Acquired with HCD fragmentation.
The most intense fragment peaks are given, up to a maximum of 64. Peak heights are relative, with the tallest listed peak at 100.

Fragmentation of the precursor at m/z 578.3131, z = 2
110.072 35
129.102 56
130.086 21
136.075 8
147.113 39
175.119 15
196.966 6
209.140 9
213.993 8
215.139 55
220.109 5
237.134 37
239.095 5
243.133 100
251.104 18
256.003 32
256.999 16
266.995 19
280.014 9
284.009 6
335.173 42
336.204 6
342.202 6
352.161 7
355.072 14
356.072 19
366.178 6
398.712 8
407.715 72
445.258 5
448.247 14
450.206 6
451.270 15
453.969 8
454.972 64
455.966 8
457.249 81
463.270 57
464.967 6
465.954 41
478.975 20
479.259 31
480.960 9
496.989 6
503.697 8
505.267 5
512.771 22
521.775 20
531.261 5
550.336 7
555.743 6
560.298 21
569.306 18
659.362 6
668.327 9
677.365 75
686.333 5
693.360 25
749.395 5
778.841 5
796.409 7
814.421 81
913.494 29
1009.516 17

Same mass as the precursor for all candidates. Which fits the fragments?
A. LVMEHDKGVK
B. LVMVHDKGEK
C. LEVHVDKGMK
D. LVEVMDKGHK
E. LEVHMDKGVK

C

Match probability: 0.99
Labelled peaks:
ion	m/z
y1	147.113
y3	335.173
y4	463.270
y6	677.365
y7	814.421
y7(2+)	407.715
y8	913.494
y8(2+)	457.249
y9(2+)	521.775
b2	243.133
b3	342.202
b4	479.259
b6	693.360
b9	1009.516
b9(2+)	505.267
y1-18	129.102
y1-17	130.086
y4-18	445.258
y6-18	659.362
y7-18	796.409
y7-18(2+)	398.712
y8-18(2+)	448.247
y9-18(2+)	512.771
a2	215.139
precursor-18(2+)	569.306
internal VH-28	209.140
internal VH	237.134
internal VHV	336.204
internal HVD	352.161
internal EVH	366.178
H immonium	110.072